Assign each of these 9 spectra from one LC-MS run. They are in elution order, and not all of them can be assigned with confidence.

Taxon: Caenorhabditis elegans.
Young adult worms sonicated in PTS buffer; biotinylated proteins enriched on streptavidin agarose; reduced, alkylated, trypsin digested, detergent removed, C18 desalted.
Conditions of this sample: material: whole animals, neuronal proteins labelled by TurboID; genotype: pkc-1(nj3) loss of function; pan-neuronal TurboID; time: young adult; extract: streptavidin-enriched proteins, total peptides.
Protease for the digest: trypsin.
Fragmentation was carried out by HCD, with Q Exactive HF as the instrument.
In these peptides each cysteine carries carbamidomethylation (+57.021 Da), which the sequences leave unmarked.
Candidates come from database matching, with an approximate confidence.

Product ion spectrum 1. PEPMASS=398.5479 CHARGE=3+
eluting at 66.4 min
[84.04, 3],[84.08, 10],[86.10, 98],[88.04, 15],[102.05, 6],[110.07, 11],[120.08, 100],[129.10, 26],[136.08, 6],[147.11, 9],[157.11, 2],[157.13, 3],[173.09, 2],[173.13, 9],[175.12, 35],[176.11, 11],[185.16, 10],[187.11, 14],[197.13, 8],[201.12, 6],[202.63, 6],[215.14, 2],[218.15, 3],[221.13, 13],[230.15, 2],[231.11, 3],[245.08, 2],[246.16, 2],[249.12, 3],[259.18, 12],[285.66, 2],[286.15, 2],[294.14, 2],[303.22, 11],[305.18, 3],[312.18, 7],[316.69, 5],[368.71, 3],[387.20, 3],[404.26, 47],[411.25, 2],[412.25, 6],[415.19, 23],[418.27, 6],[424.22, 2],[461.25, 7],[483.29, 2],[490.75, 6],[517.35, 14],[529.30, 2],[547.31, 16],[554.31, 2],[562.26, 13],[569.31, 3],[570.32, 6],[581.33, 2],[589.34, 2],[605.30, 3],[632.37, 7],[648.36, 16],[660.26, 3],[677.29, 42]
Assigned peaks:
175.12  y(1)+
303.22  y(2)+
404.26  y(3)+
202.63  y(3)++
517.35  y(4)+
259.18  y(4)++
632.37  y(5)+
316.69  y(5)++
286.15  b(2)+
415.19  b(3)+
562.26  b(4)+
677.29  b(5)+
157.11  y(1)-H2O+
660.26  b(5)-NH3+
387.20  a(3)+
197.13  internal IT-H2O
215.14  internal IT
230.15  internal TK
84.04  Imm-E-H2O
84.08  Imm-K-NH3
86.10  Imm-L/I
88.04  Imm-D
102.05  Imm-E
120.08  Imm-F
ID: REEFDITKR 0.99
Elemental formula: C51H84N16O17 | Error: +1.5 ppm | Explained intensity: 67%

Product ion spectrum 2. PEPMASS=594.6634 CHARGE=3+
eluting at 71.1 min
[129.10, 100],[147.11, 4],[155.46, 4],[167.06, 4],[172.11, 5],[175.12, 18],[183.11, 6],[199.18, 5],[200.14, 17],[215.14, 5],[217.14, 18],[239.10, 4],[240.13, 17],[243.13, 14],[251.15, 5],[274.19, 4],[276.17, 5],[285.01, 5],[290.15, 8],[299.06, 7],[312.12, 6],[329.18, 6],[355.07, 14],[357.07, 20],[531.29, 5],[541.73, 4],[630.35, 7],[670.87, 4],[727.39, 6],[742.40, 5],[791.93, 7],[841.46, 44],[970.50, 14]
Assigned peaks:
175.12  y(1)+
274.19  y(2)+
531.29  y(4)+
630.35  y(5)+
841.46  y(7)+
970.50  y(8)+
670.87  y(11)++
727.39  y(12)++
791.93  y(13)++
200.14  b(2)+
329.18  b(3)+
183.11  b(2)-NH3+
ID: AKEILEKEPNVQEVR 0.99
Elemental formula: C77H132N22O26 | Error: +0.0 ppm | Explained intensity: 35%

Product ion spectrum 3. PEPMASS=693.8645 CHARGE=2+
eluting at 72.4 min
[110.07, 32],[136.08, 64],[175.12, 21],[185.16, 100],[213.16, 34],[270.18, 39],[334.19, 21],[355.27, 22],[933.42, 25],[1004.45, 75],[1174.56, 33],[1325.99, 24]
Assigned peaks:
933.42  y(8)+
1004.45  y(9)+
1174.56  y(11)+
213.16  b(2)+
270.18  b(3)+
185.16  a(2)+
ID: VIGIAQESDNNVK 0.90
Elemental formula: C58H99N17O22 | Error: -0.4 ppm | Explained intensity: 63%

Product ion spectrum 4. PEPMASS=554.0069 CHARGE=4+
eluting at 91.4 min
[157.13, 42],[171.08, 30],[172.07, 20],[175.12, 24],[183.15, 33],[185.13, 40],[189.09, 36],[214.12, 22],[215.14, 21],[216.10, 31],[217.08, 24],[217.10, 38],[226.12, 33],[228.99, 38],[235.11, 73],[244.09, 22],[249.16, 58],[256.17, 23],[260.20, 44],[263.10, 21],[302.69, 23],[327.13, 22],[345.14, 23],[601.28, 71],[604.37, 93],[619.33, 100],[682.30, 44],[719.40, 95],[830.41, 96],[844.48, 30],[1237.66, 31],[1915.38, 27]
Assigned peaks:
260.20  y(2)+
604.37  y(5)+
302.69  y(5)++
719.40  y(6)+
263.10  b(2)+
235.11  a(2)+
327.13  internal TNE-H2O
345.14  internal TNE
ID: FDTNEFKYDGNYDTDKIK 0.60

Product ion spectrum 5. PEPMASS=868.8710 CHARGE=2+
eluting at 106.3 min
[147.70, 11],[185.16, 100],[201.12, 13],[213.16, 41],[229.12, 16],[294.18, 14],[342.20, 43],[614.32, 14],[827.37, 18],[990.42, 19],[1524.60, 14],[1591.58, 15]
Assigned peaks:
294.18  y(2)+
827.37  y(7)+
990.42  y(8)+
1524.60  y(12)+
213.16  b(2)+
342.20  b(3)+
185.16  a(2)+
201.12  internal VE-CO
229.12  internal VE
ID: LVEMNCYEDASMFK 0.90
Elemental formula: C74H113N17O25S3 | Error: +1.1 ppm | Explained intensity: 87%

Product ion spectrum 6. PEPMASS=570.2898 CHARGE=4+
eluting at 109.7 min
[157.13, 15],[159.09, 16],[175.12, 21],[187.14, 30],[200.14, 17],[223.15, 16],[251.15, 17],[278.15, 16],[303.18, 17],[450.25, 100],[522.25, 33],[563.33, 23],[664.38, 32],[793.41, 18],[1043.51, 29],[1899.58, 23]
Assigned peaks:
175.12  y(1)+
303.18  y(3)+
450.25  y(4)+
563.33  y(5)+
664.38  y(6)+
793.41  y(7)+
251.15  b(2)+
1043.51  b(10)+
522.25  b(10)++
223.15  a(2)+
ID: HINPTGHTNAPPTFETLFGAR 0.90
Elemental formula: C102H152N30O30 | Error: +0.5 ppm | Explained intensity: 72%

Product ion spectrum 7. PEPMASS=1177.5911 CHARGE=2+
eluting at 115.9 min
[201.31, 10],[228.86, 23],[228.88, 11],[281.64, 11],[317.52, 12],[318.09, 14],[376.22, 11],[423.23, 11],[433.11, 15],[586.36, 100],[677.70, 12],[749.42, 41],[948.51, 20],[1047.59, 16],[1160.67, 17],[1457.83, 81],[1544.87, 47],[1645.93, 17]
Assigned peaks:
376.22  y(3)+
586.36  y(5)+
749.42  y(6)+
948.51  y(8)+
1047.59  y(9)+
1160.67  y(10)+
1457.83  y(13)+
1544.87  y(14)+
1645.93  y(15)+
318.09  internal DDS
ID: LDDSDYTSPSIIVAQYPLTQK 0.90
Elemental formula: C105H164N24O37 | Error: -0.5 ppm | Explained intensity: 78%

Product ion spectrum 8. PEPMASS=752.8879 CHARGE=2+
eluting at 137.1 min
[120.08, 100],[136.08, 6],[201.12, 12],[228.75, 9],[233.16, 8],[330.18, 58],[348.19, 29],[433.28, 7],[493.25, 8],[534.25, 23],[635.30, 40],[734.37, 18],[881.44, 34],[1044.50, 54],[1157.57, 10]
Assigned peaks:
534.25  y(5)+
635.30  y(6)+
734.37  y(7)+
881.44  y(8)+
1044.50  y(9)+
1157.57  y(10)+
201.12  b(2)+
348.19  b(3)+
330.18  b(3)-H2O+
120.08  Imm-F
136.08  Imm-Y
ID: LSFLYFVTGNTDK 0.99
Elemental formula: C71H105N15O21 | Error: +0.2 ppm | Explained intensity: 92%

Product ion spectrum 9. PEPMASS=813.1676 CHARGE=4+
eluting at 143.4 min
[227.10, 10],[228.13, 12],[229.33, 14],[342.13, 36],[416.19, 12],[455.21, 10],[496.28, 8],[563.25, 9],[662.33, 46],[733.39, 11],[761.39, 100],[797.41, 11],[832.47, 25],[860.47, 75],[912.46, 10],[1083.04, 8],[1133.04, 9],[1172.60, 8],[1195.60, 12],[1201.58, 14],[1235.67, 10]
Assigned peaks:
1235.67  y(11)+
1195.60  y(21)++
797.41  y(21)+++
416.19  b(4)+
563.25  b(5)+
662.33  b(6)+
761.39  b(7)+
860.47  b(8)+
1201.58  b(11)+
832.47  a(8)+
227.10  internal PE
342.13  internal PED
455.21  internal PEDL
ID: SRGDFVVVPEDLLEQACVANYKEGLEALK 0.90
Elemental formula: C143H229N37O47S | Error: +0.8 ppm | Explained intensity: 82%